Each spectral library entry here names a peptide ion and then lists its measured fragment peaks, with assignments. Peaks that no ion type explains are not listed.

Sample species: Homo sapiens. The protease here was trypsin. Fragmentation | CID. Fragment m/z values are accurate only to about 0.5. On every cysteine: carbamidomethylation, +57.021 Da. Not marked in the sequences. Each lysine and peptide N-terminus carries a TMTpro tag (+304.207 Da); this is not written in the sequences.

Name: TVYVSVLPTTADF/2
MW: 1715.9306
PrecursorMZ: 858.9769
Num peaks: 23
453.3 1 y_4
505.4 4 b_2
633.4 3 y_6-H2O
651.4 75 y_6
652.3 11 y_6 isotope
668.5 4 b_3
764.5 54 y_7
765.4 9 y_7 isotope
767.6 15 b_4
768.6 2 b_4 isotope
836.6 2 b_5-H2O
935.7 7 b_6-H2O
936.7 1 b_6-H2O isotope
950.6 10 y_9
951.5 2 y_9 isotope
953.7 63 b_6
954.7 11 b_6 isotope
1049.6 3 y_10
1066.8 100 b_7
1067.7 18 b_7 isotope
1212.7 4 y_11
1213.7 1 y_11 isotope
1264.8 2 b_9
Posterior probability: 99%

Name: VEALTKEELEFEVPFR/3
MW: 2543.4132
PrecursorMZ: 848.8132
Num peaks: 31
376.5 7 a_1
402.4 8 y_3-NH3
404.4 10 b_1
419.3 25 y_3
518.4 35 y_4
519.3 7 y_4 isotope
533.4 9 b_2
604.5 7 b_3
626.1 11 b_6 2+
647.5 8 y_5
690.8 22 b_7 2+
717.6 10 b_4
755.4 34 b_8 2+
794.6 23 y_6
795.6 12 y_6 isotope
811.7 24 b_9 2+
818.5 9 b_5
876.5 46 b_10 2+
914.9 14 y_12 2+
923.7 12 y_7
949.8 17 b_11 2+
971.4 12 y_13 2+
1006.7 10 y_14 2+
1014.5 100 b_12 2+
1036.7 14 y_8
1037.7 8 y_8 isotope
1064.1 39 b_13 2+
1071.6 32 y_15 2+
1165.8 11 y_9
1186.1 17 b_15 2+
1294.9 8 y_10
Posterior probability: 99%

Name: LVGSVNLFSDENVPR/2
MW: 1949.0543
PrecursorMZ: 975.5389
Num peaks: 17
390.4 26 a_1
418.4 100 b_1
485.4 30 y_4
517.5 59 b_2
518.4 22 b_2 isotope
614.5 83 y_5
615.4 44 y_5 isotope
661.5 28 b_4
816.6 31 y_7
874.6 19 b_6
1076.7 34 y_9
1134.8 31 b_8
1135.8 28 b_8 isotope
1190.7 31 y_10
1336.9 36 b_10
1433.9 32 y_13
1532.9 35 y_14
Posterior probability: 99%